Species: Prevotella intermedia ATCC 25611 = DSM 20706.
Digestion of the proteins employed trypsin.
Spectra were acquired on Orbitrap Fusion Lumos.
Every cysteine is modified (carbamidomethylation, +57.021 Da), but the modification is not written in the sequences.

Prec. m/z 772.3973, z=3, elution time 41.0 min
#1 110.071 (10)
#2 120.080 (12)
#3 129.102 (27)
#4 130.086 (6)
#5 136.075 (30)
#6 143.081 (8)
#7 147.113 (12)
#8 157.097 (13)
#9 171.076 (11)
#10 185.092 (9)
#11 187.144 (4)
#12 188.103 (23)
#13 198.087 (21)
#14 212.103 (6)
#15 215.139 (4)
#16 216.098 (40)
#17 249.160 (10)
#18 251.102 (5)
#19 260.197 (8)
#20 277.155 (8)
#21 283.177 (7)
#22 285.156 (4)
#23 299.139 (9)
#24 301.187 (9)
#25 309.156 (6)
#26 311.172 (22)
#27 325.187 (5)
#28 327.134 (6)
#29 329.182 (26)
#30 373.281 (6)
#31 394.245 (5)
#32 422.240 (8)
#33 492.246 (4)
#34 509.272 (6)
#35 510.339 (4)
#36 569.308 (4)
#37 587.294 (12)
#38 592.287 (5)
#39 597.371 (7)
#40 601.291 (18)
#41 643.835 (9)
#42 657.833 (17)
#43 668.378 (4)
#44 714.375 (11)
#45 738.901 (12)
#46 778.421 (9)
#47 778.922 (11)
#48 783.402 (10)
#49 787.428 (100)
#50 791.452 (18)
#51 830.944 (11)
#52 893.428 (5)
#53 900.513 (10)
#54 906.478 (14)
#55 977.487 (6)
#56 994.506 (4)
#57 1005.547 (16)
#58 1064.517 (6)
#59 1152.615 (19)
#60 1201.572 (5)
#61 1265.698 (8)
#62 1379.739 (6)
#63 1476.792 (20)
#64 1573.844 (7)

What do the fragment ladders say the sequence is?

Precursor record: m/z 772.3973 | charge 3+ | neutral mass 2314.170 Da.

We read the y series from the C-terminus, starting from water plus a proton (19.018):
y1 147.113: +128.095 = K
y2 260.197: +113.084 = L/I
y3 373.281: +113.084 = L/I
y4 510.339: +137.058 = H
y5 597.371: +87.032 = S
y7 791.452: +194.081 = a gap that fits G + H (order open)
y8 906.478: +115.026 = D
y9 1005.547: +99.069 = V
y10 1152.615: +147.068 = F
y11 1265.698: +113.083 = L/I
y12 1379.739: +114.041 = N
y13 1476.792: +97.053 = P
y14 1573.844: +97.052 = P
Spacing between the final y ion and MH+: 741.33 = an unread stretch

b series, N-terminal end first, starting from the mass of a proton (1.007):
b2 216.098: +215.091 = a gap that fits N + T, or Q + S (order open)
b3 329.182: +113.084 = L/I
b4 492.246: +163.064 = Y

Joining the ladders at b 492.246 and y 1573.844: 250.09 = a gap that fits S + Y (order open)

Putting the steps together: [215.091 Da]LY[250.09 Da]PPNLFVD[194.081 Da]SHLLK. This is not a full sequence. I and L are not distinguished.

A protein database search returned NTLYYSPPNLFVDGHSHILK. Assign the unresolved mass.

Gap 215.091 -> NT (215.091)
Gap 250.09 -> YS (250.095)
Gap 194.081 -> GH (194.080)
Calculated mass 2314.175 Da; observed 2314.170 Da.

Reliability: confident
Labelled peaks:
* 110.07 = imm. H
* 120.08 = imm. F
* 129.10 = y(1)-18
* 130.09 = y(1)-17
* 136.08 = imm. Y
* 147.11 = y(1)
* 157.10 = internal SP-28
* 185.09 = internal SP
* 187.14 = y(3)^2
* 188.10 = a(2)
* 198.09 = b(2)-18
* 212.10 = internal PN
* 215.14 = internal TL
* 216.10 = b(2)
* 249.16 = internal LY-28
* 251.10 = internal YS
* 260.20 = y(2)
* 277.16 = internal LY
* 299.14 = internal YY-28
* 301.19 = a(3)
* 309.16 = internal PPN
* 311.17 = b(3)-18
* 325.19 = internal PNL
* 327.13 = internal YY
* 329.18 = b(3)
* 373.28 = y(3)
* 422.24 = internal PPNL
* 492.25 = b(4)
* 510.34 = y(4)
* 569.31 = internal PPNLF
* 597.37 = y(5)
* 668.38 = internal PPNLFV
* 738.90 = y(13)^2
* 778.42 = y(14)-18^2
* 778.92 = y(14)-17^2
* 787.43 = y(14)^2
* 791.45 = y(7)
* 830.94 = y(15)^2
* 906.48 = y(8)
* 1005.55 = y(9)
* 1152.62 = y(10)
* 1265.70 = y(11)
* 1379.74 = y(12)
* 1476.79 = y(13)
* 1573.84 = y(14)